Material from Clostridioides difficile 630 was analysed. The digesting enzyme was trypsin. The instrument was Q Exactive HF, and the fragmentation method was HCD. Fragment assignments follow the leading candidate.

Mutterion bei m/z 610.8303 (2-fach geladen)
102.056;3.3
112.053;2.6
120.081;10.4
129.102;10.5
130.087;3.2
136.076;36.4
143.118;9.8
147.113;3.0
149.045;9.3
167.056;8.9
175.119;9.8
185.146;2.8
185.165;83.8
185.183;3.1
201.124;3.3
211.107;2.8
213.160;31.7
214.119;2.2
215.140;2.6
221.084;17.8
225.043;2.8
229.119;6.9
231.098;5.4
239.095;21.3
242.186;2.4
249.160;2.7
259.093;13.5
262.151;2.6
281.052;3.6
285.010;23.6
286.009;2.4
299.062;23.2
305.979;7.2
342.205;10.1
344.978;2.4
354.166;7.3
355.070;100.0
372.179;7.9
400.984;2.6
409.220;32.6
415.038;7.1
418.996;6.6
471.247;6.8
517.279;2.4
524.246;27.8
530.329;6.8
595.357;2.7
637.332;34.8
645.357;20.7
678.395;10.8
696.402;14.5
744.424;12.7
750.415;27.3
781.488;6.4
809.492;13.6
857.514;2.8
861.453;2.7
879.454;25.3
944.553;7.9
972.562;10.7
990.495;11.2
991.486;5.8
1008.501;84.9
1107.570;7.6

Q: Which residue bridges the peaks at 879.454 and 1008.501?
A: The spacing of 129.047 matches glutamate (E), whose residue mass is 129.043.

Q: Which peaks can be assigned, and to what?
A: y1 +R (175.119); y2 +S (262.151); y3 +F (409.220); y4 +D (524.246); y5 +L (637.332); y6 +L (750.415); y7 +E (879.454); y8 +E (1008.501); y9 +V (1107.570); b2 +LV (213.160); b3 +E (342.205); b4 +E (471.247); y7-18 (861.453); y8-18 (990.495); a2 (185.165); internal-VE-28 (201.124); internal-VE-18 (211.107); internal-VE (229.119); internal-EE-28 (231.098); internal-EE (259.093); internal-EEL-18 (354.166); internal-EEL (372.179); imm E (102.056); imm F (120.081)

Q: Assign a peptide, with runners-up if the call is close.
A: LVEELLDFSR
Conf.: secure